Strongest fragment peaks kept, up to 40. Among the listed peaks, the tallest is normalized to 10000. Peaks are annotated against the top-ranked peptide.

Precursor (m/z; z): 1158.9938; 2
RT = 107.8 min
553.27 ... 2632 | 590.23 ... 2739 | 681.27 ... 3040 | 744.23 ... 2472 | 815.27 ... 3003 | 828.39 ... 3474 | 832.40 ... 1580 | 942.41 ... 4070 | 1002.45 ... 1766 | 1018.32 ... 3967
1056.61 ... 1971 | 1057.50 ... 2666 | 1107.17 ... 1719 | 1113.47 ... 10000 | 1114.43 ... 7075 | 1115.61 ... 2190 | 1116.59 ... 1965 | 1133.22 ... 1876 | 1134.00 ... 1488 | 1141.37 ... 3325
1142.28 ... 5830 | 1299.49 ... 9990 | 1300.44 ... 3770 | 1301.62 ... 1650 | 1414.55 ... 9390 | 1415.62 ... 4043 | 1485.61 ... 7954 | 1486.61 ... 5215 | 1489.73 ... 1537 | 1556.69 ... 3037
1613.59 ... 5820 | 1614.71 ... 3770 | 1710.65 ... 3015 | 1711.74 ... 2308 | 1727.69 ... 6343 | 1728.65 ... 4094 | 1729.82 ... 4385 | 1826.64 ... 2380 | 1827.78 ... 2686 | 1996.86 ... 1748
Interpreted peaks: 553.27 [y(4)+], 681.27 [y(5)+ +Q], 828.39 [y(6)+ +F], 942.41 [y(7)+ +N], 1056.61 [y(8)+ +N], 1113.47 [y(9)+ +G], 1299.49 [y(10)+ +W], 1414.55 [y(11)+ +D], 1485.61 [y(12)+ +A], 1556.69 [y(13)+ +A], 1613.59 [y(14)+ +G], 1727.69 [y(15)+ +N], 1826.64 [y(16)+ +V], 1996.86 [y(18)+ +GL], 590.23 [b(5)+], 832.40 [b(8)+ +NGA], 1018.32 [b(10)+ +AD], 1489.73 [b(14)+], 1710.65 [y(15)-NH3+], 744.23 [b(7)-NH3+], 815.27 [b(8)-NH3+], 1114.43 [y(9)+ 13C], 1300.44 [y(10)+ 13C], 1415.62 [y(11)+ 13C], 1486.61 [y(12)+ 13C], 1614.71 [y(14)+ 13C], 1711.74 [y(15)-NH3+ 13C], 1728.65 [y(15)+ 13C], 1827.78 [y(16)+ 13C]
Leading candidate: C[Carbamidomethyl]C[Carbamidomethyl]GLVNGAADWGNNFQENYK, almost certain
Mods: carbamidomethylation on C1 and carbamidomethylation on C2; Elemental formula: C98H141N29O33S2; Calculated monoisotopic mass: 2315.9688 Da; Precursor error: +1.8 ppm; Backbone bonds with an ion: 14 of 19; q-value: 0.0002

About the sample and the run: Derived from Canis lupus familiaris. The sample: strain: MDCK; material: extracellular vesicles from conditioned medium; medium: MEM with 5% exosome-depleted FBS; extract: ultracentrifugation pellet, tryptic digest. The digest was prepared with trypsin. Measured on LTQ Orbitrap Elite. Fragments were measured at unit resolution, so match them within 0.5 m/z.